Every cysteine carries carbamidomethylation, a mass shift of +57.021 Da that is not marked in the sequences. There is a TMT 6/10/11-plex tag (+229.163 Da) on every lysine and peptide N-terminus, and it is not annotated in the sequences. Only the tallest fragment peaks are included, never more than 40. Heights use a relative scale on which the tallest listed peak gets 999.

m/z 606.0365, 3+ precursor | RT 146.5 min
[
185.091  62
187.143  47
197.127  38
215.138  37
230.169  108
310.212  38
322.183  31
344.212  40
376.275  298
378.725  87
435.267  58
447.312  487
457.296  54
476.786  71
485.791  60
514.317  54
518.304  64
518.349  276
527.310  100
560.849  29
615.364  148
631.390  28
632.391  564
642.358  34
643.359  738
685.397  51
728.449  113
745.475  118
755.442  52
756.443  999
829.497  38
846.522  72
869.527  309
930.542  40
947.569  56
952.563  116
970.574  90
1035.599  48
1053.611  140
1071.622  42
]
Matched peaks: b5 = 756.443; b4 = 643.359; y4 = 632.391; y2 = 447.312; b6 = 869.527; y1 = 376.275; y3 = 518.349; y4-17 = 615.364; b8-18 = 1053.611; y5 = 745.475; b7-18 = 952.563; y5-17 = 728.449; intact tag = 230.169; b7 = 970.574; y6 = 846.522; y7 = 947.569; b2 = 457.296; b3 = 514.317; int(IT-28) = 187.143; b8 = 1071.622; b1 = 344.212; y7-17 = 930.542; int(IT-18) = 197.127; y6-17 = 829.497; int(IT) = 215.138
Best candidate: NLGELITTLNAAK - 0.99
Modified residues: only the fixed ones
Formula: C75[13C]8H144N18[15N]2O24
Share of listed intensity explained: 86%
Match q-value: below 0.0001
Protein match: Triosephosphate isomerase (USP5, A0ABI7XRR2)
Residues: 862-874
Species: Felis catus

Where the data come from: Sample organism: Felis catus. Digestion was done with trypsin. Which instrument? Orbitrap Fusion Lumos.